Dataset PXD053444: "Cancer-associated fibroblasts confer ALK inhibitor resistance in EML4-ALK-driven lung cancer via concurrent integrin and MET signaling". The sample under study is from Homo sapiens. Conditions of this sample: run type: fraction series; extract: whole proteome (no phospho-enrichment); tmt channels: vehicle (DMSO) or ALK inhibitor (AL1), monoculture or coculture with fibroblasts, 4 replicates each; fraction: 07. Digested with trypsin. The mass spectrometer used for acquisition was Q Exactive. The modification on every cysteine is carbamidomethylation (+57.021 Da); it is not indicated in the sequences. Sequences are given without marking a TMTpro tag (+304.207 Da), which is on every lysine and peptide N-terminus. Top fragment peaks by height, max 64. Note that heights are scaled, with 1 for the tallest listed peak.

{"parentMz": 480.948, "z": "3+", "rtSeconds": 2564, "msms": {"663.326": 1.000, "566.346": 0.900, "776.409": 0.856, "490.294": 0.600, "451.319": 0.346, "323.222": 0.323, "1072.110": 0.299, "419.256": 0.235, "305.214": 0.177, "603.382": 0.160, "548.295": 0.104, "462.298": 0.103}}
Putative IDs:
* NEDLVDK - 90%
Modifications: only the fixed ones | Formula: C50[13C]14H107N11[15N]4O21 | Calculated monoisotopic mass: 1439.8117 Da | Explained intensity: 71% | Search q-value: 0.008 | Protein's organism: Homo sapiens | Residues the ladder does not order: none
Labelled peaks:
ion	m/z
b(3)	663.326
y(2)	566.346
b(4)	776.409
y(1)	451.319
b(1)	419.256
cleaved tag	305.214
b(2)	548.295